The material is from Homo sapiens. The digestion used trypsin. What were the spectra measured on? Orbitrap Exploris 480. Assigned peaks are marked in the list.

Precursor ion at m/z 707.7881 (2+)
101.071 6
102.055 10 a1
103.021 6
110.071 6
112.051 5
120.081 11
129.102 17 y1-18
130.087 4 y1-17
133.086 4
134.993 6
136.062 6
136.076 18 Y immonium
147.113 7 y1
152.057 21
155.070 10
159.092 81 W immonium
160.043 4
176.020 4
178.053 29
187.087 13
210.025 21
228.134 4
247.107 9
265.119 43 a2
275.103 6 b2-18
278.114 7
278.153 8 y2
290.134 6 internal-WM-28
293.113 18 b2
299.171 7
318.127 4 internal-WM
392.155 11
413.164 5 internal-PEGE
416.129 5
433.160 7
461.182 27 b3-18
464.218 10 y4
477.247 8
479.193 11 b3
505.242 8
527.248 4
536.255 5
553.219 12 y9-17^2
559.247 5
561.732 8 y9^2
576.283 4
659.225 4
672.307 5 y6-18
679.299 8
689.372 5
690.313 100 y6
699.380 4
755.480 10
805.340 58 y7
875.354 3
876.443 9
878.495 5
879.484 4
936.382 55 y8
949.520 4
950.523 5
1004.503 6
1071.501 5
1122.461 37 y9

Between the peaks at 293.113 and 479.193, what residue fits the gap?
Gap: 186.080 | Match: tryptophan (W) | Residue mass: 186.079

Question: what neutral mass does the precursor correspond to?
The value is 1413.562 Da, the product of (m/z − 1.00728) and 2.

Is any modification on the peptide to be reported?
No, there is none to report.

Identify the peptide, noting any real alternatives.
EYWMDPEGEMK 99%

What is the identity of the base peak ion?
It is y6 at m/z 690.313: the last 6 residues (PEGEMK), charge 1+.

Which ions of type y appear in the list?
y1, y2, y4, y6, y7, y8 and y9.

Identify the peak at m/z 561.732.
m/z 561.732, ion y9^2, the last 9 residues (WMDPEGEMK), charge 2+.

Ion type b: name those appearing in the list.
b2 and b3.